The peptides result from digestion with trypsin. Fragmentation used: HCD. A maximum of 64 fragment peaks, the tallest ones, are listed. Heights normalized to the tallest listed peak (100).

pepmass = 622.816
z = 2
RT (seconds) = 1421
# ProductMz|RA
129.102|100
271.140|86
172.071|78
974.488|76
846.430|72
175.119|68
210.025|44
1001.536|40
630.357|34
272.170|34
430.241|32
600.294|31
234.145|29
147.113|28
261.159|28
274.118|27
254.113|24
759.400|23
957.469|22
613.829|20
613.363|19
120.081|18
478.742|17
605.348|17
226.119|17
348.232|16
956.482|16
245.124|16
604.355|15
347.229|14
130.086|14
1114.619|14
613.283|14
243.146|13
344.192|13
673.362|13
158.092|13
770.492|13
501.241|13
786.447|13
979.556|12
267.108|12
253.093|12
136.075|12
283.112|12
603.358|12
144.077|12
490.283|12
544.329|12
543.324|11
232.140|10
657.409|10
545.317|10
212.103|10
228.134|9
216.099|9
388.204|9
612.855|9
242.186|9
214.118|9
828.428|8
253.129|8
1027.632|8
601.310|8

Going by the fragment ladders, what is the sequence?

Neutral precursor mass: 1243.617 Da, from m/z 622.816 at charge 2+.

y-ion series, C-terminus onward, starting at 19.018 (water plus a proton):
y1 175.119: +156.101 = R
y2 272.170: +97.051 = P
y4 430.241: +158.071 = possibly A + S, or G + T
y5 543.324: +113.083 = L/I
y6 630.357: +87.033 = S
y7 759.400: +129.043 = E
y8 846.430: +87.030 = S
y9 974.488: +128.058 = Q
Subtracting the last y ion from MH+: 270.14 = possibly N + R

Start at 1.007 (a proton) and follow the b series from the N-terminus:
b2 172.071: +171.064 = possibly G + N
b3 271.140: +99.069 = V

These singly charged ions give only part of the sequence: (171.064 Da)VQSESL(158.071 Da)PR. Mass does not tell L from I, so L stands for either.

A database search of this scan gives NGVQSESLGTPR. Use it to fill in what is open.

- NG: calculated 171.064, observed 171.064
- GT: calculated 158.069, observed 158.071
Its calculated mass is 1243.616 Da, and the precursor gives 1243.617.

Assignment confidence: 99%
Fragment matches: a2 (144.077) | y1-NH3 (158.092) | b2 (172.071) | y1 (175.119) | internal-QS (216.099) | internal-VQ (228.134) | a3 (243.146) | b3-H2O (253.129) | b3-NH3 (254.113) | b3 (271.140) | y2 (272.170) | y4 (430.241) | y9-H2O++ (478.742) | y5 (543.324) | y6 (630.357) | y7 (759.400) | y8 (846.430) | y9-H2O (956.482) | y9-NH3 (957.469) | y9 (974.488)